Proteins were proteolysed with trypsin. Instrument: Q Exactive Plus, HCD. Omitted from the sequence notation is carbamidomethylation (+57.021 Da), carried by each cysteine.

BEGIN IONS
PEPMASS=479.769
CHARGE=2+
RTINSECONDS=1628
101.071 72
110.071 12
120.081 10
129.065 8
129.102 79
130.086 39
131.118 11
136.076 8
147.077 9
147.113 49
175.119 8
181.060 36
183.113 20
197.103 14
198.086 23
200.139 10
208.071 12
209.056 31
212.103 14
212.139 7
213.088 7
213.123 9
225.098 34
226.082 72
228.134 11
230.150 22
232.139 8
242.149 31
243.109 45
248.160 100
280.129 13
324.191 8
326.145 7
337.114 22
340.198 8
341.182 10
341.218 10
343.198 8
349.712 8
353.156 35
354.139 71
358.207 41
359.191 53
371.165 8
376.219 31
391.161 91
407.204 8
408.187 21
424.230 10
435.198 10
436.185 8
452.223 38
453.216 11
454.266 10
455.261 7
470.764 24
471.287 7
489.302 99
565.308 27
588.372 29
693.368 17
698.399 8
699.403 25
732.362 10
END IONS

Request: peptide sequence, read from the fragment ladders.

A neutral mass of 957.523 Da follows from the precursor at m/z 479.769 with charge 2+.

y ions, from the C-terminus, starting at water plus a proton (19.018):
y1 147.113: +128.095 = K
y2 248.160: +101.047 = T
y3 376.219: +128.059 = Q
y4 489.302: +113.083 = L/I
y5 588.372: +99.070 = V
Step from the final y ion to the whole peptide (MH+): 370.16 = an unresolved gap

Beginning at a proton (1.007), read the b ions from the N-terminus:
b2 243.109: +242.102 = a gap consistent with N + Q
b3 371.165: +128.056 = Q

These singly charged ions give only part of the sequence: (242.102 Da)QVLQTK. Each L may be isoleucine.

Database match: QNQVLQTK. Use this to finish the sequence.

The gap of 242.102 is QN, calculated 242.102.
Whole peptide: calculated 957.524 Da, measured 957.523.

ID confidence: near certain, 99%
Labelled peaks: {"101.071": "a1", "129.102": "y1-H2O", "130.086": "y1-NH3", "147.113": "y1", "200.139": "internal QV-CO", "225.098": "b2-H2O", "226.082": "b2-NH3", "228.134": "internal QV", "230.150": "y2-H2O", "242.149": "internal LQ", "243.109": "b2", "248.160": "y2", "341.218": "internal QVL", "343.198": "internal LQT", "349.712": "y6-H2O^2+", "353.156": "b3-H2O", "354.139": "b3-NH3", "358.207": "y3-H2O", "359.191": "y3-NH3", "371.165": "b3", "376.219": "y3", "452.223": "b4-H2O", "455.261": "internal NQVL", "470.764": "prec-H2O^2+", "489.302": "y4", "565.308": "b5-H2O", "588.372": "y5", "693.368": "b6-H2O", "699.403": "y6-NH3"}